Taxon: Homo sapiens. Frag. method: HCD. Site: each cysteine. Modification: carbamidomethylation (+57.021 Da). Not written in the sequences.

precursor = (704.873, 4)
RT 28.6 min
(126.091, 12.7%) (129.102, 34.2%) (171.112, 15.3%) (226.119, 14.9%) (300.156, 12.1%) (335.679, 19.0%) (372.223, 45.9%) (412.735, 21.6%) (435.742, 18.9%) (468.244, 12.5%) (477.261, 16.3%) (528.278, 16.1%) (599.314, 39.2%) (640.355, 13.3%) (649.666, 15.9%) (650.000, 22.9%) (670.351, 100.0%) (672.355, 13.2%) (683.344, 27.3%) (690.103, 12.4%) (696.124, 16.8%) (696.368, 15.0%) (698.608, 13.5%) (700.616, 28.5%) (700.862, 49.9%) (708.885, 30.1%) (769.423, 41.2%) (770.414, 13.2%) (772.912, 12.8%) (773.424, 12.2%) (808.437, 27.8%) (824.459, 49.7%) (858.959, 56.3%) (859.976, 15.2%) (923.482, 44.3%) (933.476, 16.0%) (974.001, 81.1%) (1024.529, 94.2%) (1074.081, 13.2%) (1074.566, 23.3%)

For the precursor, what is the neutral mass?
2815.463 Da, i.e. (m/z − 1.00728) × 4.

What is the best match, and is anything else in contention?
[Acetyl]-KSGAAAAAVTTETAQHAQGAKPQVQPQK (0.99)

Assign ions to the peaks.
{"129.102": "y1-18", "171.112": "b1", "226.119": "int(PQ)", "300.156": "b7^2", "335.679": "b8^2", "372.223": "y3", "412.735": "y7^2", "435.742": "b10^2", "477.261": "b11-18^2", "528.278": "b6", "599.314": "b7", "640.355": "y12^2", "649.666": "y18^3", "650.000": "y18^3 13C", "670.351": "b8", "683.344": "y19^3", "700.616": "parent-17^4", "700.862": "b15^2", "708.885": "y13^2", "769.423": "b9", "772.912": "y14^2", "808.437": "y15^2", "824.459": "y7", "858.959": "y16^2", "923.482": "y17^2", "974.001": "y18^2", "1024.529": "y19^2", "1074.081": "y20^2"}